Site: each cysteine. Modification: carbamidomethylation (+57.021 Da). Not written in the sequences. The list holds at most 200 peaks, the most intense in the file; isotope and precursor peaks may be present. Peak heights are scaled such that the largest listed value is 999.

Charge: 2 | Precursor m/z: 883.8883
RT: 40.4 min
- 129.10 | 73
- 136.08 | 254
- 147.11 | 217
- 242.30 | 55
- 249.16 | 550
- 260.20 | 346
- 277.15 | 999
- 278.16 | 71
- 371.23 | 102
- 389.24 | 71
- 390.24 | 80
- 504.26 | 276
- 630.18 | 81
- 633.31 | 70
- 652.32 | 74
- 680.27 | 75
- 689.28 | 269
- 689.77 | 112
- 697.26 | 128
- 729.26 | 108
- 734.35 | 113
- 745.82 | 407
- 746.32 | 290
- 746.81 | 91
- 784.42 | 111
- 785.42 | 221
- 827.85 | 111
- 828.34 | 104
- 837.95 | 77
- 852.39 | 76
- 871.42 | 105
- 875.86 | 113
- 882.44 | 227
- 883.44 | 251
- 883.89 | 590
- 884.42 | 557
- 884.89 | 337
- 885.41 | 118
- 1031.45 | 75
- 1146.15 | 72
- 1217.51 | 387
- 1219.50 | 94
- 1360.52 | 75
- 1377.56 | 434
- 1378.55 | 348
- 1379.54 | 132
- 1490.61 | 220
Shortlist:
1) IYICGECHTEN(deam)EIK - 0.99
Modifications: deamidation on N11 | Calculated mass: 1765.7651 Da | Explained intensity: 60% | Bond coverage: 11 of 13 | Protein's organism: Homo sapiens | Precursor neutral mass: 1765.762 Da | Residues whose order the peaks leave open: I1-Y2, G5-E6
Peaks accounted for: 147.11 = y1, 260.20 = y2, 389.24 = y3, 504.26 = y4, 633.31 = y5, 734.35 = y6, 871.42 = y7, 1031.45 = y8, 1217.51 = y10, 689.28 = y11^2, 1490.61 = y12, 745.82 = y12^2, 277.15 = b2, 390.24 = b3, 129.10 = y1-H2O, 371.23 = y3-H2O, 680.27 = y11-H2O^2, 1360.52 = b11-H2O, 249.16 = a2, 883.89 = precursor^2, 136.08 = imm Y, 278.16 = b2+i, 689.77 = y11^2+i, 746.32 = y12^2+i

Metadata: The origin of the sample is Homo sapiens. Recorded for this sample: strain: K562; treatment: none (nuclear proteome); extract: nuclear extract, FASP digest; method: label-free, SAX fractionation; fraction: SAX pH 5. Peptide fragmentation: HCD.